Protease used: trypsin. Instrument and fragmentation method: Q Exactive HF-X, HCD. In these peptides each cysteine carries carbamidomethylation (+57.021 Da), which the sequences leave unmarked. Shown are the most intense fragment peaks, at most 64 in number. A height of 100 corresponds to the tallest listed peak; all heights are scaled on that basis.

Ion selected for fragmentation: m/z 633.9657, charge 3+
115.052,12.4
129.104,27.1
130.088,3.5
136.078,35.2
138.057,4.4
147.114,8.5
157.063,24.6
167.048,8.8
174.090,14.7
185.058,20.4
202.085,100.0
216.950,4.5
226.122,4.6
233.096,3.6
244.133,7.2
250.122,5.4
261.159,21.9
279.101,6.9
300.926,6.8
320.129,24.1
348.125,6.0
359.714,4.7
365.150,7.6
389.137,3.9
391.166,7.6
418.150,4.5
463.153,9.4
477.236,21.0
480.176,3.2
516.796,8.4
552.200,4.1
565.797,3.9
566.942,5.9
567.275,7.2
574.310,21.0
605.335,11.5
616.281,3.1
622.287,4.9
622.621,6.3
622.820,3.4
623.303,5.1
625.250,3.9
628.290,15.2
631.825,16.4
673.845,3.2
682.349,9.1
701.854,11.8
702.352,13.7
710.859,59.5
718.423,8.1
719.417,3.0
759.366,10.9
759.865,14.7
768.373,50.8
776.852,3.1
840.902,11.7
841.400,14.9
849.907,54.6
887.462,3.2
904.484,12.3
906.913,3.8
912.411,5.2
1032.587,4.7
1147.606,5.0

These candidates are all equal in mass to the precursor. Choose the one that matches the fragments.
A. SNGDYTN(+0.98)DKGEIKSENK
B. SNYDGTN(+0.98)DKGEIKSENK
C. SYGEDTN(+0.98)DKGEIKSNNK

B fits best.

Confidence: 99%
Peak identities:
129.104  y1-H2O
130.088  y1-NH3
136.078  immonium Y
147.114  y1
174.090  a2
185.058  b2-NH3
202.085  b2
244.133  y2-NH3
261.159  y2
279.101  int. YD
348.125  b3-NH3
359.714  y6++
365.150  b3
389.137  int. DGTN(+0.98)
463.153  b4-NH3
477.236  y4
480.176  b4
516.796  y9++
565.797  y10-NH3++
566.942  y15+++
567.275  y15+++ iso1
574.310  y10++
605.335  y5
622.820  y11-H2O++
623.303  y11-NH3++
628.290  precursor-NH3+++
631.825  y11++
673.845  y12-NH3++
682.349  y12++
701.854  y13-H2O++
702.352  y13-NH3++
710.859  y13++
718.423  y6
759.366  y14-H2O++
759.865  y14-NH3++
768.373  y14++
840.902  y15-H2O++
841.400  y15-NH3++
849.907  y15++
887.462  y8-NH3
904.484  y8
1032.587  y9
1147.606  y10